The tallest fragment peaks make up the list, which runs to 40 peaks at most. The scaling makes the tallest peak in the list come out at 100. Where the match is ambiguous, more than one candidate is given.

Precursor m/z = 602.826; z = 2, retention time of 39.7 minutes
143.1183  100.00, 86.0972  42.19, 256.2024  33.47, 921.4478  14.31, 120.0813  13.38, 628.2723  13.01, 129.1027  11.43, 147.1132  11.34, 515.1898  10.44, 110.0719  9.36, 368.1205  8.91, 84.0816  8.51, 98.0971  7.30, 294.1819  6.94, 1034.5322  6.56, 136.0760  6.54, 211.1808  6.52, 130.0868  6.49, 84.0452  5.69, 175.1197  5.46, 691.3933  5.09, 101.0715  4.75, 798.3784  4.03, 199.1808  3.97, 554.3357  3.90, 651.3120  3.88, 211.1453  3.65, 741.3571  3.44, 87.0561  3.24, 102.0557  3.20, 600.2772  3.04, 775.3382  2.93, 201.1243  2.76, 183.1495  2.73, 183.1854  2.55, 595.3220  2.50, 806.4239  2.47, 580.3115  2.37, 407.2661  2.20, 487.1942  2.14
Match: LGLDDFHFIK
Confidence: strong, 90%
Also possible: LGLDDHFFIK, very weak, 5%
Modified residues: none | Calculated monoisotopic mass: 1203.6288 Da | Share of listed intensity explained: 72% | Backbone bonds with an ion: 6 of 9 | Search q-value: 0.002 | Order not shown by the fragments: L1-G2, F6-H7, F8-I9
Assignments for the first candidate: 143.1183 [a2]; 86.0972 [L/I immonium]; 256.2024 [a3]; 921.4478 [y7]; 120.0813 [F immonium]; 129.1027 [y1-H2O]; 147.1132 [y1]; 515.1898 [int DDFH]; 110.0719 [H immonium]; 84.0816 [K-NH3 immonium]; 1034.5322 [y8]; 130.0868 [y1-NH3]; 691.3933 [y5]; 798.3784 [b7]; 806.4239 [y6]; 407.2661 [y3]

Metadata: Six edible insect species were profiled by nanoflow LC-MS/MS to build homology-based protein databases and detect allergens. The design compares species rather than treatments. Experimental condition: material: dried whole insect powder. Cleavage enzyme: trypsin. Run on Q Exactive HF.